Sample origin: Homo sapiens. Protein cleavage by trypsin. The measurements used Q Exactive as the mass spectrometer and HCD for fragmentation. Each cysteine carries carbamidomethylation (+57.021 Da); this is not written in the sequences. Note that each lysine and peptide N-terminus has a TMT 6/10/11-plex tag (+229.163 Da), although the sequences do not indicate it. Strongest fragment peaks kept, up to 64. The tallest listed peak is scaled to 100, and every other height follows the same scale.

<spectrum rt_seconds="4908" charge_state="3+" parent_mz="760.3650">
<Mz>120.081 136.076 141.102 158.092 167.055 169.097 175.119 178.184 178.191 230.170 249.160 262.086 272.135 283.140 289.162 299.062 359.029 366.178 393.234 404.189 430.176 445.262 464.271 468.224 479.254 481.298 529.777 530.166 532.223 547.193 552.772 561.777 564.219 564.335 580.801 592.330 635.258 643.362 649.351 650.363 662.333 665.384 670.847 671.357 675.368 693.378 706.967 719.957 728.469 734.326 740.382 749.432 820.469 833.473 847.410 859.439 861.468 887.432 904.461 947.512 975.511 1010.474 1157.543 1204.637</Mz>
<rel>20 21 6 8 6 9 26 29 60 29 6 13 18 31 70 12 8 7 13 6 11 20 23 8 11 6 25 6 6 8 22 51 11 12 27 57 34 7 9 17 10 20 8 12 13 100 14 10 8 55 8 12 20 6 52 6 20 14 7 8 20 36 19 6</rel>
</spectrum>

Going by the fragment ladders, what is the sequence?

Charge 3+ and m/z 760.3650 put the neutral mass of the precursor at 2278.073 Da.

The y ladder begins at 19.018 (water plus a proton) and is read from the C-terminus:
y1 175.119: +156.101 = R
y2 289.162: +114.043 = N
y3 404.189: +115.027 = D
y4 564.219: +160.030 = C(+57.02)
y5 635.258: +71.039 = A
y6 734.326: +99.068 = V
y7 847.410: +113.084 = L/I
y8 1010.474: +163.064 = Y
y9 1157.543: +147.069 = F
Beyond the last y ion, up to the whole peptide (MH+): 1121.54 = an unassigned stretch

b series read N-terminus first; origin at a proton (1.007):
b1 393.234: +392.227 = Y with the terminal +229.16
b2 464.271: +71.037 = A
b3 592.330: +128.059 = Q
b4 693.378: +101.048 = T
b6 861.468: +168.090 = tentatively A + P, order unknown
b7 975.511: +114.043 = N

The complement of y 1157.543 lies 147.03 from b 975.511: M(+15.99)

That gives YAQT{168.090}NM(+15.99)FYLVACDNR; these steps do not settle the rest. Leu and Ile weigh the same, so both are written L.

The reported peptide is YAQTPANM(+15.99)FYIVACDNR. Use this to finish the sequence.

168.090: PA, 168.090 by calculation
Total: 2278.071 Da calculated, 2278.073 Da from the precursor.

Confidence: 0.99
Fragment assignments:
693.38: b4
289.16: y2
592.33: b3
734.33: y6
847.41: y7
1010.47: y8
635.26: y5
283.14: internal-PAN
230.17: cleaved tag
175.12: y1
464.27: b2
136.08: imm Y
665.38: a4
861.47: b6
120.08: imm F
975.51: b7
1157.54: y9
272.14: y2-NH3
675.37: b4-H2O
393.23: b1
262.09: internal-NM(+15.99)
564.34: a3
564.22: y4
430.18: internal-PANM(+15.99)
169.10: internal-PA
547.19: y4-NH3
158.09: y1-NH3
947.51: a7
833.47: a6
404.19: y3
141.10: internal-PA-CO